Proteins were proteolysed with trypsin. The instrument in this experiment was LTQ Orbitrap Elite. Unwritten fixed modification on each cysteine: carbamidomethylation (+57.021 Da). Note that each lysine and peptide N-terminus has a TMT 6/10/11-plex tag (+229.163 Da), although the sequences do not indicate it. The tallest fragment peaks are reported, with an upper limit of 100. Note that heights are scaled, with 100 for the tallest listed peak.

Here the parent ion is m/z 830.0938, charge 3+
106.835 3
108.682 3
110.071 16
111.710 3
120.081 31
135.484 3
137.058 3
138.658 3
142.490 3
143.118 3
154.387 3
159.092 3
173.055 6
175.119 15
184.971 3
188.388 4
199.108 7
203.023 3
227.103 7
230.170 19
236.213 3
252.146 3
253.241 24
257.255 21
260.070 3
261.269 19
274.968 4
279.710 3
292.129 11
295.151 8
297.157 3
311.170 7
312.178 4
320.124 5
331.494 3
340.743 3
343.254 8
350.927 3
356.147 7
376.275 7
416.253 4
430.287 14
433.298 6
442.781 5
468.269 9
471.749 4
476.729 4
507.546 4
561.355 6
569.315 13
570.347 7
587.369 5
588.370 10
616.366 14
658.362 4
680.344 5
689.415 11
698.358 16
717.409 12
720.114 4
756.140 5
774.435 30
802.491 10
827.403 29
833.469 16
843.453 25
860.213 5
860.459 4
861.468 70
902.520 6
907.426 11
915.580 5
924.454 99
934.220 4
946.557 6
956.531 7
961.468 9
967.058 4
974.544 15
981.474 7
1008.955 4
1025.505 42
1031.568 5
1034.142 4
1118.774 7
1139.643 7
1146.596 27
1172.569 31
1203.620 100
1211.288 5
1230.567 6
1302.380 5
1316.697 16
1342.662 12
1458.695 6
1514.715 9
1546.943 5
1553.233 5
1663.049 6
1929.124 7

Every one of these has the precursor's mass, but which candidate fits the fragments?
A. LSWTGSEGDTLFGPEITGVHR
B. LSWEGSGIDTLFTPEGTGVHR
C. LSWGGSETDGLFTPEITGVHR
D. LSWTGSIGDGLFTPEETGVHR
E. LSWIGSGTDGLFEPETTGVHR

Candidate D.

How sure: almost certain, 99%
Labelled peaks:
m/z 175.119: y1
m/z 312.178: y2
m/z 468.269: y4
m/z 569.315: y5
m/z 698.358: y6
m/z 827.403: y7
m/z 924.454: y8
m/z 1025.505: y9
m/z 1172.569: y10
m/z 1342.662: y12
m/z 1514.715: y14
m/z 343.254: b1
m/z 430.287: b2
m/z 616.366: b3
m/z 717.409: b4
m/z 774.435: b5
m/z 861.468: b6
m/z 974.544: b7
m/z 1031.568: b8
m/z 1146.596: b9
m/z 1203.620: b10
m/z 1316.697: b11
m/z 295.151: y2-NH3
m/z 680.344: y6-H2O
m/z 907.426: y8-NH3
m/z 843.453: b6-H2O
m/z 956.531: b7-H2O
m/z 588.370: a3
m/z 689.415: a4
m/z 833.469: a6
m/z 946.557: a7
m/z 173.055: GD internal
m/z 199.108: TP internal
m/z 227.103: PE internal
m/z 356.147: PEE internal
m/z 110.071: imm(H)
m/z 120.081: imm(F)
m/z 159.092: imm(W)
m/z 230.170: cleaved tag